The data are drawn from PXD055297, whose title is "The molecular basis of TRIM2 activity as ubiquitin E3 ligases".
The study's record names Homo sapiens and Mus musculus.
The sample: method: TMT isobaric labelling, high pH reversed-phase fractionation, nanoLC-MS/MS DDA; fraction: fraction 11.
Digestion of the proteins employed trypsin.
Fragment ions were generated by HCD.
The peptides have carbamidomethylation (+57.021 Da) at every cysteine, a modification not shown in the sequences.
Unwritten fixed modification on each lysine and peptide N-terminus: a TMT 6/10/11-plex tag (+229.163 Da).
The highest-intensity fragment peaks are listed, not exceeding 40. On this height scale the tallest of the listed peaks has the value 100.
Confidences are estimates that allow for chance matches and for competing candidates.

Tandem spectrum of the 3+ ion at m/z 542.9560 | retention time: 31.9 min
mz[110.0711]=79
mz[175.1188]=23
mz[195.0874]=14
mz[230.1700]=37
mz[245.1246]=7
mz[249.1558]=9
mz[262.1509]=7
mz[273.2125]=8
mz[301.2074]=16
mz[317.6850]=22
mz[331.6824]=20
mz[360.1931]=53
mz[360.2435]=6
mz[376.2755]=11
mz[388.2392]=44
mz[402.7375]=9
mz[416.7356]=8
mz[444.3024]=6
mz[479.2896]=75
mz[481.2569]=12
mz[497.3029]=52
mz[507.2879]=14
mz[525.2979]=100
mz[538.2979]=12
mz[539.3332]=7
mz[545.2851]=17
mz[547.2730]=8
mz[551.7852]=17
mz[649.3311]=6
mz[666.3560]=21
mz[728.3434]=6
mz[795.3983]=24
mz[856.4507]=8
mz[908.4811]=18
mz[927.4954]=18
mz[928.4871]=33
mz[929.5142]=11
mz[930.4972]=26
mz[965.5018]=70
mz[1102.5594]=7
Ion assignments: 175.12 = y(1) +R, 262.15 = y(2) +S, 538.30 = y(4) +YL, 666.36 = y(5) +Q, 795.40 = y(6) +E, 908.48 = y(7) +L, 965.50 = y(8) +G, 1102.56 = y(9) +H, 551.79 = y(9) 2+, 301.21 = b(1) +A, 388.24 = b(2) +S, 525.30 = b(3) +H, 331.68 = b(4) 2+ +H, 360.19 = b(5) 2+ +G, 416.74 = b(6) 2+ +L, 481.26 = b(7) 2+ +E, 545.29 = b(8) 2+ +Q, 245.12 = y(2)-NH3, 649.33 = y(5)-NH3, 507.29 = b(3)-H2O, 273.21 = a(1), 360.24 = a(2), 497.30 = a(3), 195.09 = internal HG, 110.07 = imm. H, 230.17 = tag ion
Candidate: ASHHGLEQYLSR - 99%
Mods: only the fixed ones
Calculated monoisotopic mass: 1625.8477 Da
Precursor mass error: -0.9 ppm
Matched intensity: 73%
Backbone bonds with an ion: 10 of 11
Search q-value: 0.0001
Source protein: Guided entry of tail-anchored proteins factor CAMLG (Camlg, P49070)
Organism: Mus musculus
Precursor neutral mass: 1625.846 Da